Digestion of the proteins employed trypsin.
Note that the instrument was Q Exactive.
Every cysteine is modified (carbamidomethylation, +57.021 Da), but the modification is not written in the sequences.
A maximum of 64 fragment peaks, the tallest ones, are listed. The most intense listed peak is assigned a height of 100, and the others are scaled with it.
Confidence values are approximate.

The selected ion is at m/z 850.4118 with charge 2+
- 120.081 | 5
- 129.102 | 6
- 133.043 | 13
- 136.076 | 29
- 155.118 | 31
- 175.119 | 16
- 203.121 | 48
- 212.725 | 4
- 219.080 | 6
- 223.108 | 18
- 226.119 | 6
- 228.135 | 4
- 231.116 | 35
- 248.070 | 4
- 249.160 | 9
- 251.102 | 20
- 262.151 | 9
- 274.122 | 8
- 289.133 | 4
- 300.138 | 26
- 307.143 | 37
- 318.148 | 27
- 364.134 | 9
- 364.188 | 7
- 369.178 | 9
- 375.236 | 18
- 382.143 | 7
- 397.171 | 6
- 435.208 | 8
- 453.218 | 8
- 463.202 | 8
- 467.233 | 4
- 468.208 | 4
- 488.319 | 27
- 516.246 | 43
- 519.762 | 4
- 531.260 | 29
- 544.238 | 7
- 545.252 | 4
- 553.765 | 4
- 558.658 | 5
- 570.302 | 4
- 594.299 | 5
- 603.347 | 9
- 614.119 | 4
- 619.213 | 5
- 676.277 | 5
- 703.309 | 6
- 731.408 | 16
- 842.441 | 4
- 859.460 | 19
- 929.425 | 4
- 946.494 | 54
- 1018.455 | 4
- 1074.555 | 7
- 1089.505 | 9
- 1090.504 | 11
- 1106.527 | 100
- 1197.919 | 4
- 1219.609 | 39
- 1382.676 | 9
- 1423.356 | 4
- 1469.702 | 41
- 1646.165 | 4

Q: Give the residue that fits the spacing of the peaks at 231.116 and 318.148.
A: Spacing 87.032 -> serine (S), residue mass 87.032.

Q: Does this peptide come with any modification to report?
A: No, nothing to report.

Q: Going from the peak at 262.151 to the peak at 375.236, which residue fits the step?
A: The distance between the peaks is 113.085, which fits the residue mass of leucine or isoleucine (L/I), 113.084.

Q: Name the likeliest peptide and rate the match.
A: VMSYICSQQDILSR
Match confidence: 99%

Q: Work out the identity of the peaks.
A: 133.04 [imm C(cam)], 136.08 [imm Y], 175.12 [y1], 203.12 [a2], 219.08 [int. MS], 223.11 [int. SY-CO], 231.12 [b2], 248.07 [int. CS], 251.10 [int. SY], 262.15 [y2], 274.12 [int. IC], 300.14 [b3-H2O], 318.15 [b3], 364.13 [int. MSY-H2O], 364.19 [int. SYI], 375.24 [y3], 382.14 [int. MSY], 463.20 [b4-H2O], 488.32 [y4], 545.25 [y9-NH3^2+], 553.77 [y9^2+], 594.30 [b5], 603.35 [y5], 731.41 [y6], 842.44 [y7-NH3], 859.46 [y7], 946.49 [y8], 1089.51 [y9-NH3], 1090.50 [y9-NH3 13C], 1106.53 [y9], 1219.61 [y10], 1382.68 [y11], 1469.70 [y12]

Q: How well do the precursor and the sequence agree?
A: Computed m/z 850.4107, giving +1.2 ppm error.

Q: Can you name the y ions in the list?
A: y1, y2, y3, y4, y5, y6, y7, y8, y9, y10, y11 and y12.